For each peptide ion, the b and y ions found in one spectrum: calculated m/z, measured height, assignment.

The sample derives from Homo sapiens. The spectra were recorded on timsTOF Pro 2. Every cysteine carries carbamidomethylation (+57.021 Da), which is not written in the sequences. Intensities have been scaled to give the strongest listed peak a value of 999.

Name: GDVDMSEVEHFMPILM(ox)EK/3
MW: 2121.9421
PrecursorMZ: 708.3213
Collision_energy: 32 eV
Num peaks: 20
387.151 119 b4
518.192 401 b5
536.275 277 y4
605.224 333 b6
623.756 310 b11^2+
645.815 333 y10^2+
649.359 508 y5
689.276 288 b12^2+
695.349 113 y11^2+
746.412 768 y6
759.870 277 y12^2+
803.386 305 y13^2+
850.887 305 b15^2+
868.906 999 y14^2+
877.452 412 y7
926.420 632 y15^2+
975.954 350 y16^2+
1024.521 322 y8
1161.579 440 y9
1246.505 215 b11

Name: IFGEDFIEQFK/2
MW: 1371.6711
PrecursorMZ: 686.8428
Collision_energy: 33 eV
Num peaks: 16
261.160 342 b2
318.181 181 b3
422.240 999 y3
447.224 764 b4
551.282 778 y4
562.251 396 b5
664.366 456 y5
709.319 355 b6
811.435 436 y6
822.403 87 b7
926.462 329 y7
951.446 148 b8
1055.504 322 y8
1079.504 168 b9
1112.526 818 y9
1259.594 349 y10

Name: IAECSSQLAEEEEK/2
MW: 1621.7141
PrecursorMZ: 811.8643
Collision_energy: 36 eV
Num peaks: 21
276.155 597 y2
314.171 976 b3
405.198 551 y3
474.202 539 b4
534.241 609 y4
561.234 712 b5
648.266 115 b6
663.283 655 y5
734.320 850 y6
776.324 551 b7
847.404 999 y7
889.408 459 b8
960.445 482 b9
975.463 471 y8
1062.495 723 y9
1089.488 620 b10
1149.527 723 y10
1218.531 333 b11
1309.558 539 y11
1347.573 666 b12
1438.600 723 y12

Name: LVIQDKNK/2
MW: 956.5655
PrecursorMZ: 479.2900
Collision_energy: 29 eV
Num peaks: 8
213.160 48 b2
261.156 176 y2
389.251 260 y3
504.278 212 y4
632.336 512 y5
745.420 999 y6
811.467 205 b7
844.489 209 y7

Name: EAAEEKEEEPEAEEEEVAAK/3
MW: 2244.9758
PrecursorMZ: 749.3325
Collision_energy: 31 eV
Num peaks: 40
218.150 172 y2
272.124 207 b3
289.187 224 y3
388.195 285 y7^2+
388.255 172 y4
401.167 108 b4
452.717 124 y8^2+
458.698 304 b8^2+
488.235 27 y9^2+
517.298 170 y5
523.220 221 b9^2+
530.209 27 b5
571.746 323 b10^2+
601.283 999 y11^2+
636.267 404 b11^2+
646.341 253 y6
658.304 140 b6
665.804 191 y12^2+
671.786 304 b12^2+
736.307 170 b13^2+
775.383 512 y7
787.347 129 b7
794.847 189 y14^2+
800.828 162 b14^2+
858.894 67 y15^2+
904.426 428 y8
916.389 162 b8
923.415 154 y16^2+
929.871 183 b16^2+
975.463 191 y9
979.405 207 b17^2+
987.937 269 y17^2+
1014.924 189 b18^2+
1023.455 151 y18^2+
1045.432 102 b9
1058.974 145 y19^2+
1104.505 154 y10
1201.558 32 y11
1271.527 62 b11
1471.607 27 b13

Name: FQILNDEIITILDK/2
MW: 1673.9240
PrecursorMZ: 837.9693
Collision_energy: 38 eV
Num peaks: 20
262.140 646 y2
276.134 999 b2
375.224 743 y3
389.218 533 b3
488.308 421 y4
502.302 413 b4
589.356 518 y5
616.345 315 b5
702.440 496 y6
731.372 278 b6
815.524 481 y7
860.415 586 b7
944.566 225 y8
973.499 90 b8
1059.593 383 y9
1086.583 203 b9
1173.636 406 y10
1187.631 315 b10
1286.720 488 y11
1399.804 300 y12

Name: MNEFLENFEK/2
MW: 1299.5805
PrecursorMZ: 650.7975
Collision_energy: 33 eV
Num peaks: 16
246.091 211 b2
276.155 17 y2
375.133 234 b3
423.224 139 y3
522.202 217 b4
537.267 437 y4
635.286 49 b5
666.309 354 y5
764.328 82 b6
779.393 650 y6
878.371 15 b7
926.462 999 y7
1025.440 95 b8
1055.504 440 y8
1154.482 91 b9
1169.547 248 y9

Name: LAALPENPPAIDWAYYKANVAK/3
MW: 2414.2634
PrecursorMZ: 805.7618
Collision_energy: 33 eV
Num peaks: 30
256.166 263 b3
369.250 269 b4
466.302 62 b5
478.764 88 y8^2+
502.298 35 y5
514.282 76 y9^2+
595.345 64 b6
607.322 62 y10^2+
630.393 72 y6
664.835 60 y11^2+
709.388 114 b7
721.377 188 y12^2+
793.457 147 y7
805.422 86 y14^2+
806.441 964 b8
853.949 245 y15^2+
910.970 135 y16^2+
956.520 77 y8
957.493 46 b17^2+
975.491 195 y17^2+
993.012 87 b18^2+
1024.018 999 y18^2+
1027.557 29 y9
1080.560 62 y19^2+
1116.078 107 y20^2+
1151.597 59 y21^2+
1202.642 40 b12
1213.636 52 y10
1328.663 27 y11
1441.747 13 y12